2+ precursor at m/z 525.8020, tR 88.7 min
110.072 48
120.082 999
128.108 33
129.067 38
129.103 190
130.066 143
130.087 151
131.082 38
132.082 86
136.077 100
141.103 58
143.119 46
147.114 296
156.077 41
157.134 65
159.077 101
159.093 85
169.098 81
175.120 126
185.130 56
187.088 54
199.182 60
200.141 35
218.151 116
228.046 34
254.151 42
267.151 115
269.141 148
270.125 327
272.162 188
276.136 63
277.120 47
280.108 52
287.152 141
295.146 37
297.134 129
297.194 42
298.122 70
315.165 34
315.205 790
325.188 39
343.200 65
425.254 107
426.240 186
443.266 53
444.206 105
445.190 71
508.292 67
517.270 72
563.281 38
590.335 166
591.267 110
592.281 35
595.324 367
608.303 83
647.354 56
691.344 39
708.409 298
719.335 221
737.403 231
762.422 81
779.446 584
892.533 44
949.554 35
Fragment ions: y1 +R 175.120; y4 +FVS 508.292; y5 +S 595.324; y6 +L 708.409; y7 +A 779.446; y8 +I 892.533; y9 +G 949.554; b2 +TG 159.077; b3 +I 272.162; b4 +A 343.200; y7-NH3 762.422; b3-H2O 254.151; b4-H2O 325.188; a2 131.082; a4 315.205; immonium F 120.082
Match: TGIALSFVSR - 0.99
PTMs: none; Monoisotopic mass: 1049.5869 Da; Matched intensity: 46%; Cleavages seen: 7 of 9; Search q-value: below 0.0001; Source protein: RNA helicase (101735665, A0A8R2AQP5); Protein positions: 587-596; Precursor neutral mass: 1049.589 Da; Order not fixed by the main ion series: F7-S9

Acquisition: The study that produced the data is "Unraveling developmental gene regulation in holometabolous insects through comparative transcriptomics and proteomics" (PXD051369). The sample originates from Bombyx mori. The sample: material: whole animal; time: egg, freshly laid (white); stage: egg. Peptides were generated by digestion with trypsin. Recorded with HCD fragmentation (instrument: Orbitrap Exploris 480).